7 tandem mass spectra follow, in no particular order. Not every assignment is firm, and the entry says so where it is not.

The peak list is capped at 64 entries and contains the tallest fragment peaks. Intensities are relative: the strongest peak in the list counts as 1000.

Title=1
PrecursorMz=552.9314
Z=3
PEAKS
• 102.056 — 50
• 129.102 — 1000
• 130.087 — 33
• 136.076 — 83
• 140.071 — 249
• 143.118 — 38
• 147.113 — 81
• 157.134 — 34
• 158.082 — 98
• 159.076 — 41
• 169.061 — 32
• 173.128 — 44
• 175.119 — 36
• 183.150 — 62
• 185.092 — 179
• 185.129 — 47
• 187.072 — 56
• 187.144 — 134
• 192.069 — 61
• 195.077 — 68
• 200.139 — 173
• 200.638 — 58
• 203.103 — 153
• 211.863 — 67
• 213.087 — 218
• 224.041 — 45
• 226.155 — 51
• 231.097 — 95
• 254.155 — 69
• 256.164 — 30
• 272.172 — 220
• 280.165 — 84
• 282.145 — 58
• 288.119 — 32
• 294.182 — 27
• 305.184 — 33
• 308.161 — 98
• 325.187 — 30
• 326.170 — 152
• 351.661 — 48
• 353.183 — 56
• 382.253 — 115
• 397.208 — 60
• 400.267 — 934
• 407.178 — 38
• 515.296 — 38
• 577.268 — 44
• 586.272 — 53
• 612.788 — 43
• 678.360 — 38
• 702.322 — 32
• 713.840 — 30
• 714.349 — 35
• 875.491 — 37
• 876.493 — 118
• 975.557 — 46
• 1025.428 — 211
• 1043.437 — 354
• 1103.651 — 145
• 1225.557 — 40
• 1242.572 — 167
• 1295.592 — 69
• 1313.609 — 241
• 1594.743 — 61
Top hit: ETLAAKPDEYDPRK and an aluminium ion in place of three protons (+23.958 Da), position not fixed by the fragments, probability 90%
Assigned peaks: {"102.06": "a1", "129.10": "y1-H2O", "130.09": "y1-NH3", "136.08": "imm Y", "147.11": "y1", "157.13": "int LA-CO", "185.13": "int LA", "200.14": "int AK", "200.64": "y3^2", "203.10": "a2", "213.09": "b2-H2O", "226.16": "int KP", "231.10": "b2", "256.16": "int LAA", "326.17": "b3-H2O", "351.66": "y5^2", "382.25": "y3-H2O", "397.21": "b4-H2O", "400.27": "y3", "407.18": "y6-H2O^2", "577.27": "y9-H2O^2", "586.27": "y9^2", "612.79": "y10-H2O^2", "702.32": "y5", "1025.43": "y8-H2O", "1043.44": "y8", "1225.56": "y10-NH3", "1242.57": "y10", "1295.59": "y11-H2O", "1313.61": "y11"}

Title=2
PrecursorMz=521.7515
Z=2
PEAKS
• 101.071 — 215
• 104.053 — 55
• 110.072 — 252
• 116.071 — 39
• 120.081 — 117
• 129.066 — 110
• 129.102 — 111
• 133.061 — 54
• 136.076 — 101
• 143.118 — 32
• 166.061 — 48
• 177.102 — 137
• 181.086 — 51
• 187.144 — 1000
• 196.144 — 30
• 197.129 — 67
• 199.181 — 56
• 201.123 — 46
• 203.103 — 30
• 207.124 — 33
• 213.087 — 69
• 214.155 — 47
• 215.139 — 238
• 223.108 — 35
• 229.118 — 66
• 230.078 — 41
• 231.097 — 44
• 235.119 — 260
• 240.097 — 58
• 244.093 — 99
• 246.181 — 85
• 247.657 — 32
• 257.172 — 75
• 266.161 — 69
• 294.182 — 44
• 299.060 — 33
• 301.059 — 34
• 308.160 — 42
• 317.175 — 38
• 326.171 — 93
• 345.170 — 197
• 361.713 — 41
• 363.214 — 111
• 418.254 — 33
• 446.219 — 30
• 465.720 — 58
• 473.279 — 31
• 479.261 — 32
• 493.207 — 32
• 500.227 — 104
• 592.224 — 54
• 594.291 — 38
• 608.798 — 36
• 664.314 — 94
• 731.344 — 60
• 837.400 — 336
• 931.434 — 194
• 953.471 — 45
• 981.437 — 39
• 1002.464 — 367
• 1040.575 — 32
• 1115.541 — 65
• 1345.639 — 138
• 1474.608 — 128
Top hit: no peptide assigned

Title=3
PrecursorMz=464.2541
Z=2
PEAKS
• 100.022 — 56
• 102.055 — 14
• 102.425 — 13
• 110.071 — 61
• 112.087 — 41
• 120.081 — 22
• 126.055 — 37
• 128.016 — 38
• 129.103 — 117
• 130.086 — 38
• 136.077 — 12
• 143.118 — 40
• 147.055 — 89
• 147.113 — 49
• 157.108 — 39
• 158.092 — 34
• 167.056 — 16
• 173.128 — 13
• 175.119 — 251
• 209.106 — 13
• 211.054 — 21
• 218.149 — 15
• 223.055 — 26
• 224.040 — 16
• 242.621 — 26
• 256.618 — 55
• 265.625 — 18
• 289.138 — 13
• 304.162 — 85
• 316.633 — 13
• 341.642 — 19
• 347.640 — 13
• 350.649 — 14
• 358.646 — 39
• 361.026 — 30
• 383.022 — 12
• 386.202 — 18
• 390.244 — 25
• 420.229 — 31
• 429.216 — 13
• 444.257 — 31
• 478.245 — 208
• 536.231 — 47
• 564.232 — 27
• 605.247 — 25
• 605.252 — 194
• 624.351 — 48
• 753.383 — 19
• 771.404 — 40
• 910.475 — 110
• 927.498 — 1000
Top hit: RPQLQ(+0.98)ER, probability 70%; or RPQ(+0.98)LQER, probability 20%
The peaks do not settle the modification site.
Assigned peaks, taking the likeliest candidate: {"102.06": "imm E", "112.09": "imm R-NH3", "157.11": "y1-H2O", "158.09": "y1-NH3", "175.12": "y1", "304.16": "y2", "386.20": "y6^2", "624.35": "b5", "753.38": "b6", "771.40": "y6", "927.50": "p"}

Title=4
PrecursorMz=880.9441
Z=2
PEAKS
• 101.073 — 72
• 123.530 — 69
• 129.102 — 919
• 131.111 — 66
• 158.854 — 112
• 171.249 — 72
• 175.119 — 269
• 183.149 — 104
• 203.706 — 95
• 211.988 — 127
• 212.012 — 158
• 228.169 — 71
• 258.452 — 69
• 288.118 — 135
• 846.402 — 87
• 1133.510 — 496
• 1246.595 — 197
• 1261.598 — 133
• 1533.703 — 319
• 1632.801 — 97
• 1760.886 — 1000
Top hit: KVGTELSAEEQEWVR, probability 90%
Assigned peaks: {"175.12": "y1", "228.17": "b2", "288.12": "int GTE", "846.40": "y6", "1133.51": "y9", "1246.60": "y10", "1533.70": "y13"}

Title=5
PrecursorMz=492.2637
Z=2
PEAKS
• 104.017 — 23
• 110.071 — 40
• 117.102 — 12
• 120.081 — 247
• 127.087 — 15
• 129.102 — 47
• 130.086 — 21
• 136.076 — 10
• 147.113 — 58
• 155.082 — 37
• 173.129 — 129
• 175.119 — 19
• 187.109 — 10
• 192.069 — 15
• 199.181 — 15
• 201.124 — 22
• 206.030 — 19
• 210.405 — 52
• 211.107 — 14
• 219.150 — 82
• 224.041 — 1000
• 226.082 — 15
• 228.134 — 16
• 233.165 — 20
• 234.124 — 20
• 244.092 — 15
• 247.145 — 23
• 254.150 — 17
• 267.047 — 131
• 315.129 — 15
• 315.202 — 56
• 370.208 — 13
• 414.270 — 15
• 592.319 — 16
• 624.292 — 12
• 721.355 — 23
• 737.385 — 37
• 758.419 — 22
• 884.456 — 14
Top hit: VFINEAYK, probability 80%
Assigned peaks: {"120.08": "imm F", "129.10": "y1-H2O", "130.09": "y1-NH3", "136.08": "imm Y", "147.11": "y1", "219.15": "a2", "247.15": "b2", "315.13": "int NEA", "624.29": "y5", "737.39": "y6", "884.46": "y7"}

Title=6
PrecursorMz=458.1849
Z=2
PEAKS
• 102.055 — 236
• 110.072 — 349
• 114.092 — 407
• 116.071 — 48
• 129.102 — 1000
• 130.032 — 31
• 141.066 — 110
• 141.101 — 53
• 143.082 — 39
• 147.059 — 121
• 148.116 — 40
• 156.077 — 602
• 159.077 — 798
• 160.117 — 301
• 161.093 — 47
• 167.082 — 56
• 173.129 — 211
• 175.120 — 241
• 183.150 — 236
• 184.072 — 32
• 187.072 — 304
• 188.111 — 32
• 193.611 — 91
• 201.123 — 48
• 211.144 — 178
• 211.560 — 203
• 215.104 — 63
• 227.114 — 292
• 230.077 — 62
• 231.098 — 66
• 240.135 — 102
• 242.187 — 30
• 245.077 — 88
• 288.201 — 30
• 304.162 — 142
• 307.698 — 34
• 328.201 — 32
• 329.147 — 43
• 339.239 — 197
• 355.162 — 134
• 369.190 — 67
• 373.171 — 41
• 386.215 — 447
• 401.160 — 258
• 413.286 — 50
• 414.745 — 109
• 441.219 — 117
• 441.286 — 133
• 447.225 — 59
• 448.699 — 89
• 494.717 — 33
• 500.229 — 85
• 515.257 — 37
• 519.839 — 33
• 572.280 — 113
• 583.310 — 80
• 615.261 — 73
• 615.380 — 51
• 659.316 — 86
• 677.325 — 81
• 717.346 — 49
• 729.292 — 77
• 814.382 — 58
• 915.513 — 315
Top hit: DANDVC[+71.0371]AH, probability 90%
Assigned peaks: {"110.07": "imm H", "156.08": "y1", "159.08": "a2", "187.07": "b2", "227.11": "y2", "329.15": "int NDV", "401.16": "y3", "500.23": "y4", "615.26": "y5", "729.29": "y6"}

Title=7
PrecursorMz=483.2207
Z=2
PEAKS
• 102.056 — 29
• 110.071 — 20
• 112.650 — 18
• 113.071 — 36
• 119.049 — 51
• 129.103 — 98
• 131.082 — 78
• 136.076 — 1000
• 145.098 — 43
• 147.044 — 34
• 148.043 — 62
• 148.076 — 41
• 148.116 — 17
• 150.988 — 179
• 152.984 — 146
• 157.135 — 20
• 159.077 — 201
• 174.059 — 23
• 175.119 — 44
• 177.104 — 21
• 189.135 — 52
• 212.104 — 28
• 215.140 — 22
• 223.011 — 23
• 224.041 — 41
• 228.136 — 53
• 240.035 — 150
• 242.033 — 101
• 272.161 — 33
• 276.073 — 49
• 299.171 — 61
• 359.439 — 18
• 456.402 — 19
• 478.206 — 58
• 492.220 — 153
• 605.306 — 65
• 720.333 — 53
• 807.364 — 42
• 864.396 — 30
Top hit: TGSDLGMD(+14.02)R, probability 80%; or TGSDLGMDR(+14.02), probability 10%
The peaks do not settle the modification site.
Assigned peaks, taking the likeliest candidate: {"131.08": "a2", "159.08": "b2", "175.12": "y1", "492.22": "y4", "605.31": "y5", "720.33": "y6", "807.36": "y7", "864.40": "y8"}

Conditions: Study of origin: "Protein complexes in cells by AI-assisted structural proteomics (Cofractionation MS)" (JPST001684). Species: Bacillus subtilis subsp. subtilis str. 168. enzyme=trypsin. The spectra were recorded on Q Exactive.